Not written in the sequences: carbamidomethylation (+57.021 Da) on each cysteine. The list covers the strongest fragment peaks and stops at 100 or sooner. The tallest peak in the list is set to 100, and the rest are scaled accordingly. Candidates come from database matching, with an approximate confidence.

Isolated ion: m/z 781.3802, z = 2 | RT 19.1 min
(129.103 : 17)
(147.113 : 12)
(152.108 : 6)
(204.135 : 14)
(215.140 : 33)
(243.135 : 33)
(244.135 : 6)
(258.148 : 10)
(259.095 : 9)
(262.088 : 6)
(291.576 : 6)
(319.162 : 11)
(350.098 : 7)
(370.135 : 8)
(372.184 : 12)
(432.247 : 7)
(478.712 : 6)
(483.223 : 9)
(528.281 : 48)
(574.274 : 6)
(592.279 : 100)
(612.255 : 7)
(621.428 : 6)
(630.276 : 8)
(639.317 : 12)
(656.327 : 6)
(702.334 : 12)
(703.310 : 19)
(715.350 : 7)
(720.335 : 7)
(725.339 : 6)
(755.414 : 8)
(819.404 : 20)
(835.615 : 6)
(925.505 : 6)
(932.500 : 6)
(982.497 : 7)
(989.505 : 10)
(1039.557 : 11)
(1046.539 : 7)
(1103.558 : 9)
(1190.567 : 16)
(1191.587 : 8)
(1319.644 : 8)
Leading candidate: LEESGGGLVQPGGSM(+15.99)K
Probability correct: 0.95
Mass error: +0.3 ppm
Share of listed intensity explained: 72%
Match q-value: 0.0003
Interpreted peaks: 129.103 (y1-H2O), 147.113 (y1), 215.140 (a2), 243.135 (b2), 259.095 (internal EE), 372.184 (b3), 528.281 (y6-CH4SO), 574.274 (y6-H2O), 592.279 (y6), 612.255 (b7-H2O), 630.276 (b7), 702.334 (y7-H2O), 703.310 (y7-NH3), 720.335 (y7), 725.339 (b8-H2O), 819.404 (y8), 932.500 (y9), 989.505 (y10), 1039.557 (y12-CH4SO), 1046.539 (y11), 1103.558 (y12), 1190.567 (y13), 1319.644 (y14)

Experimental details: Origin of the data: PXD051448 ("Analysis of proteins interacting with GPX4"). Sample from Homo sapiens. Recorded for this sample: strain: HEK293T; material: cell lysate; genotype: empty vector; extract: anti-Flag immunoprecipitation. Enzyme: trypsin. Spectra were acquired by HCD fragmentation; the instrument was LTQ Orbitrap.